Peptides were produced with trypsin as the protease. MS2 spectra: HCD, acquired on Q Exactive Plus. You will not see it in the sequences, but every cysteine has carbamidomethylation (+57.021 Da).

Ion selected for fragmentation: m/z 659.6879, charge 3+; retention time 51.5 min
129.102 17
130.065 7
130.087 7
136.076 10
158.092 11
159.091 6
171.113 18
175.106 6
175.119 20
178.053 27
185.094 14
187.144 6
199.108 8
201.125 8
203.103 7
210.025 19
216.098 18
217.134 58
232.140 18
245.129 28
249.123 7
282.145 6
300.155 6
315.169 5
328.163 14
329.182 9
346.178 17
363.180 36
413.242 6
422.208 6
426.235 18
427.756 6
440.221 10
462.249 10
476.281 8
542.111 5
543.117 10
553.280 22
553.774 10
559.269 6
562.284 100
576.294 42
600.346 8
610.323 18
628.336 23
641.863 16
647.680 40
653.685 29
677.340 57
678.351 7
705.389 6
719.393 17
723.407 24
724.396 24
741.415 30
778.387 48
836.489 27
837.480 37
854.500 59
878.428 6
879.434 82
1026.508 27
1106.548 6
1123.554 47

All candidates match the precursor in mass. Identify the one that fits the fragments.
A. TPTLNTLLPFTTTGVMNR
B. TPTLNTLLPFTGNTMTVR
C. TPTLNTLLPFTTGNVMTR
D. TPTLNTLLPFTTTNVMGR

The answer is D, TPTLNTLLPFTTTNVMGR. How many b and y ions match? 15 for A, 13 for B, 14 for C and 18 for D.

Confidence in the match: 0.99
Identified fragments: 175.119 -> y1 +R; 232.140 -> y2 +G; 363.180 -> y3 +M; 462.249 -> y4 +V; 576.294 -> y5 +N; 677.340 -> y6 +T; 778.387 -> y7 +T; 879.434 -> y8 +T; 440.221 -> y8²⁺; 1026.508 -> y9 +F; 1123.554 -> y10 +P; 562.284 -> y10²⁺; 199.108 -> b2 +TP; 300.155 -> b3 +T; 413.242 -> b4 +L; 628.336 -> b6 +NT; 741.415 -> b7 +L; 854.500 -> b8 +L; 158.092 -> y1-NH3; 559.269 -> y5-NH3; 553.280 -> y10-H2O²⁺; 553.774 -> y10-NH3²⁺; 282.145 -> b3-H2O; 610.323 -> b6-H2O; 723.407 -> b7-H2O; 836.489 -> b8-H2O; 837.480 -> b8-NH3; 171.113 -> a2; 653.685 -> precursor-H2O³⁺; 175.106 -> internal TT-CO; 185.094 -> internal TT-H2O; 203.103 -> internal TT; 216.098 -> internal NT; 217.134 -> internal PF-CO; 245.129 -> internal PF; 249.123 -> internal FT; 315.169 -> internal TNV; 328.163 -> internal PFT-H2O; 329.182 -> internal TLN; 346.178 -> internal PFT; 426.235 -> internal PTLN